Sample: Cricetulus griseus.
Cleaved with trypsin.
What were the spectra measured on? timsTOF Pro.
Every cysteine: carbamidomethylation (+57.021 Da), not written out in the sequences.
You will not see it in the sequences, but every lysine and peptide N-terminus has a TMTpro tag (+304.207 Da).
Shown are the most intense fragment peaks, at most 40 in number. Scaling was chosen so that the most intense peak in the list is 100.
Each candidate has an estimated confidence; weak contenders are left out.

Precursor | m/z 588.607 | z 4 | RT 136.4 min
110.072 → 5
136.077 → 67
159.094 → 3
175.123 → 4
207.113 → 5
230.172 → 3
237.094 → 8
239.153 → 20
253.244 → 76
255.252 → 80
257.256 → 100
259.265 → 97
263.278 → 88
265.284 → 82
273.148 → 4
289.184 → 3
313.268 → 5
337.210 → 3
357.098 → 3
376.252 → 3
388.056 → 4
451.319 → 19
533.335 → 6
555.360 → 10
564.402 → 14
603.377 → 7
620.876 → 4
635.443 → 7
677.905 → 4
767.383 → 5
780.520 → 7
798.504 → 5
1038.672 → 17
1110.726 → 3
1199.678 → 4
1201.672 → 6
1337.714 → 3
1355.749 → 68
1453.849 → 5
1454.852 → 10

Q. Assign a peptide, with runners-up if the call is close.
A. KTVTAMDVVYALK
Confidence: very high

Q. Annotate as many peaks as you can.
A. 136.08: Imm-Y, 451.32: y_1, 1038.67: b_4, 564.40: y_2, 555.36: b_5²⁺, 1454.85: b_8, 635.44: y_3, 798.50: y_4, 620.88: b_6²⁺